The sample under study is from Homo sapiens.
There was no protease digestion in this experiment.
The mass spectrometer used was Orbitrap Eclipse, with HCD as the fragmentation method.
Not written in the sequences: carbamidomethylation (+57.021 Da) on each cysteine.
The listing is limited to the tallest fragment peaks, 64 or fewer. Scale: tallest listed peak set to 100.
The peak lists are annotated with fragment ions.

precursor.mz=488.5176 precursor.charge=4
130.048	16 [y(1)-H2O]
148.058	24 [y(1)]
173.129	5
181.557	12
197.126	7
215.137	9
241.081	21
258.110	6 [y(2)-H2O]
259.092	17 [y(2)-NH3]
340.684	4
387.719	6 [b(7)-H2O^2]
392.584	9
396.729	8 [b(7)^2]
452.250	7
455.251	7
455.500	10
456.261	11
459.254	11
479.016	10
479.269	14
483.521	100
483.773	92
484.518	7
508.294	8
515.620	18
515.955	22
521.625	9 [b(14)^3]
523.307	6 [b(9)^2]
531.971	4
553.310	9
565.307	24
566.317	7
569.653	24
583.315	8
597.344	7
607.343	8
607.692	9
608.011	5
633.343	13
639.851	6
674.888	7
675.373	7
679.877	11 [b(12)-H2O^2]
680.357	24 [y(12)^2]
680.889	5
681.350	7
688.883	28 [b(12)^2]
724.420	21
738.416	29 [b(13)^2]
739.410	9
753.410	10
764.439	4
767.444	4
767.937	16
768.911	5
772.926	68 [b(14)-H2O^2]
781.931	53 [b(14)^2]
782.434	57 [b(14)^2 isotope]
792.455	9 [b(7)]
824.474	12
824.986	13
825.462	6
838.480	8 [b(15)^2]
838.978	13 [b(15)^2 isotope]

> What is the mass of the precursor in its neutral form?
Take the m/z, subtract 1.00728, multiply what remains by 4, and you get 1950.041 Da.

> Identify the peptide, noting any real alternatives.
GHRQLSLPRFPSVSLQE [near certain]

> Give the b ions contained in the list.
b7, b9, b12, b13, b14 and b15.